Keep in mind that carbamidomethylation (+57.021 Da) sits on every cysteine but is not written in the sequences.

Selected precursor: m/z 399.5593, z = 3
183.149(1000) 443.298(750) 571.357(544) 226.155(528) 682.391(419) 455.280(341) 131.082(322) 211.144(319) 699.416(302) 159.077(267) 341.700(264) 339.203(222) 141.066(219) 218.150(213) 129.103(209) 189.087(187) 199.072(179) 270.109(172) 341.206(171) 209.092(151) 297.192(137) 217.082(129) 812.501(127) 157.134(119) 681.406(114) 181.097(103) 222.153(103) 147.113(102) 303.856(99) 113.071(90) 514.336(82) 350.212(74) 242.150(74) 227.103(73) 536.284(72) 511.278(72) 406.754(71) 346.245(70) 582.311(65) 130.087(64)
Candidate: ASEPIQGAPKAK
How sure: 99%
Monoisotopic mass: 1195.6561 Da
Mass error: -0.0 ppm
Explained intensity: 91%
Measured neutral mass: 1195.656 Da
Assigned peaks: 129.103 is y1-H2O, 130.087 is y1-NH3, 131.082 is a2, 141.066 is b2-H2O, 147.113 is y1, 159.077 is b2, 183.149 is int(PI-CO), 189.087 is int(SE-CO), 199.072 is int(SE-H2O), 209.092 is int(EP-H2O), 211.144 is int(PI), 217.082 is int(SE), 218.150 is y2, 222.153 is y4²⁺, 226.155 is int(PK), 227.103 is int(EP), 242.150 is int(IQ), 270.109 is b3-H2O, 297.192 is int(APK), 303.856 is y9³⁺, 339.203 is int(PIQ), 341.700 is y7-NH3²⁺, 346.245 is y3, 350.212 is y7²⁺, 406.754 is y8²⁺, 443.298 is y4, 455.280 is y9²⁺, 514.336 is y5, 571.357 is y6, 682.391 is y7-NH3, 699.416 is y7, 812.501 is y8

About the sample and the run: The fragmentation method was HCD. Origin: chemical peptide synthesis.